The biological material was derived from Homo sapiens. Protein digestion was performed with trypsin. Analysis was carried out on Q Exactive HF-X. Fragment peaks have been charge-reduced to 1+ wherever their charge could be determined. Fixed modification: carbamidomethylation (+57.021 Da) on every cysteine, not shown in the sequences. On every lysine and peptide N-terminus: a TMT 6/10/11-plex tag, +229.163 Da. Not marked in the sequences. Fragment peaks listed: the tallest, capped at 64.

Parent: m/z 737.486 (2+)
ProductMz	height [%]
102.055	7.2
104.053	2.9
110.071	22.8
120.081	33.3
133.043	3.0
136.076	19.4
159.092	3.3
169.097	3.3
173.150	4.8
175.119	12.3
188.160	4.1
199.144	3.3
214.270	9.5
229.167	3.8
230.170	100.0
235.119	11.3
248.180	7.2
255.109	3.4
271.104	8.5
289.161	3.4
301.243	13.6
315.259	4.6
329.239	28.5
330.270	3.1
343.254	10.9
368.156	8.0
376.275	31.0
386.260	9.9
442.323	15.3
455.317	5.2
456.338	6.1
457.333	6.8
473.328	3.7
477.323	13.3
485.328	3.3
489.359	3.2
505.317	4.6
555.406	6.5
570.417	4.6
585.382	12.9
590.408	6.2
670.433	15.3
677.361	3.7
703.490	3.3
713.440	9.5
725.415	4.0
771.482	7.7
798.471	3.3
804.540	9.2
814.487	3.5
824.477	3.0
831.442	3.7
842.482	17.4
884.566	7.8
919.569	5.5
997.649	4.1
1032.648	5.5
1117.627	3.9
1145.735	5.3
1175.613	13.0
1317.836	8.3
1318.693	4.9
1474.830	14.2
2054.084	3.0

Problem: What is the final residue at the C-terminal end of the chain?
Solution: It is lysine (K).

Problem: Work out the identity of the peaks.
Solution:
376.28  y1 +K
477.32  y2 +T
590.41  y3 +I
703.49  y4 +L
804.54  y5 +T
919.57  y6 +D
1032.65  y7 +I
1145.74  y8 +I
329.24  b1 +V
442.32  b2 +I
555.41  b3 +I
670.43  b4 +D
771.48  b5 +T
884.57  b6 +L
997.65  b7 +I
301.24  a1
230.17  cleaved tag

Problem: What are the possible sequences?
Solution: VIIDTLITK [99%]